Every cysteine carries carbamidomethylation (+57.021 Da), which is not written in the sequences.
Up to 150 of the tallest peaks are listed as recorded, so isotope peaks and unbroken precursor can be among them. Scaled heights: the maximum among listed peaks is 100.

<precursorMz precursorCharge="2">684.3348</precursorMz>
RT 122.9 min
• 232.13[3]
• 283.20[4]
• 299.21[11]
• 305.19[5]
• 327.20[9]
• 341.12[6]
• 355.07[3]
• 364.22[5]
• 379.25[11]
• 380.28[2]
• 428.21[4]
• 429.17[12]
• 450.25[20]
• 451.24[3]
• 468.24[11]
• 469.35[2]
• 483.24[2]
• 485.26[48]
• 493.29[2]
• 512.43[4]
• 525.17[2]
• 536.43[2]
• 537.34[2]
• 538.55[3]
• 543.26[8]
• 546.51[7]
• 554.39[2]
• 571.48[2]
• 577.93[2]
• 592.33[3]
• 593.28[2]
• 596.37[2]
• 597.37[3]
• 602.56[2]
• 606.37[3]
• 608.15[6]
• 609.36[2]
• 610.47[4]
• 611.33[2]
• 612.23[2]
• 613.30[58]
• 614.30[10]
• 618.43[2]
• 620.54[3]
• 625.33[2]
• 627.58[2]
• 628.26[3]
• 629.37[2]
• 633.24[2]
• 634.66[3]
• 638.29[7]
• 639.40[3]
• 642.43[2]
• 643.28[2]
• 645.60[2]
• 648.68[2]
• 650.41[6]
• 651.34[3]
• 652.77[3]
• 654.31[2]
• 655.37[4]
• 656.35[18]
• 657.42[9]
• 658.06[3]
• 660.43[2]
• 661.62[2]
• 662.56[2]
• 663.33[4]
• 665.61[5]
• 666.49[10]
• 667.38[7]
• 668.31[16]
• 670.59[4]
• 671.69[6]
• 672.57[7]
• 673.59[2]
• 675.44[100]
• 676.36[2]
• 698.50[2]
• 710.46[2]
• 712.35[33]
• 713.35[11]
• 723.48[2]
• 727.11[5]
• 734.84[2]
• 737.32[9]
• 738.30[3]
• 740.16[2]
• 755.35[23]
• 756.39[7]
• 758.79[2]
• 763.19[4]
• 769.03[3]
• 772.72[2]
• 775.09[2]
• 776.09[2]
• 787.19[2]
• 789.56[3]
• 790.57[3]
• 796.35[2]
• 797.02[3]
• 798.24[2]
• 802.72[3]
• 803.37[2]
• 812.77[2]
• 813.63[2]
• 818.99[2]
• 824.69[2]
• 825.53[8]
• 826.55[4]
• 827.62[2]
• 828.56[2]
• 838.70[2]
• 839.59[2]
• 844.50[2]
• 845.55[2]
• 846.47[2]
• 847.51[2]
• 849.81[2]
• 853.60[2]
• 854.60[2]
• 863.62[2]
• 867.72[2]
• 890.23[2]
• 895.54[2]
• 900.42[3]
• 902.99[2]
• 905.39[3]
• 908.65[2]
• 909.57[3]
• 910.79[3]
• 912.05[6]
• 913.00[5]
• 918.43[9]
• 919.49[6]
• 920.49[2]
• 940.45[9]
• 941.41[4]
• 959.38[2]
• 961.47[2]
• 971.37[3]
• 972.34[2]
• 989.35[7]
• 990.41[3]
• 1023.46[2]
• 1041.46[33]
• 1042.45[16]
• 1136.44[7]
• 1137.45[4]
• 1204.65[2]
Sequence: YYTDLVYAFGR, 99%
Modified residues: none
Formula: C66H90N14O18
Mass error: -0.5 ppm
Share of listed intensity explained: 54%
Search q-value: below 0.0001
Measured neutral mass: 1366.655 Da
Residues the ladder does not order: G10-R11
Peak labels:
y(2) 232.13
a(2) 299.21
b(2) 327.20
y(3) 379.25
y(3) M+1 380.28
b(3) 428.21
y(4) 450.25
y(4) M+1 451.24
b(4)-H2O 525.17
b(4) 543.26
y(5) 613.30
y(5) M+1 614.30
b(5)-H2O 638.29
b(5)-H2O M+1 639.40
b(5) 656.35
b(5) M+1 657.42
prec-H2O^2 675.44
y(6) 712.35
y(6) M+1 713.35
b(6)-H2O 737.32
b(6)-H2O M+1 738.30
b(6) 755.35
b(6) M+1 756.39
y(7) 825.53
y(7) M+1 826.55
b(7)-H2O 900.42
b(7) 918.43
b(7) M+1 919.49
y(8) 940.45
y(8) M+1 941.41
y(9) 1041.46
y(9) M+1 1042.45
b(9) 1136.44
b(9) M+1 1137.45

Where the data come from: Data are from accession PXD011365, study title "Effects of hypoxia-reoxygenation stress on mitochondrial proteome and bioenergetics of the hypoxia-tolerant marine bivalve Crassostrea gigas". Sample organism: Magallana gigas. Conditions of this sample: material: gill mitochondria; extract: phosphoprotein-enriched mitochondrial proteins. Digested with trypsin. Fragmentation technique: CID. Fragment tolerance: 0.5 m/z.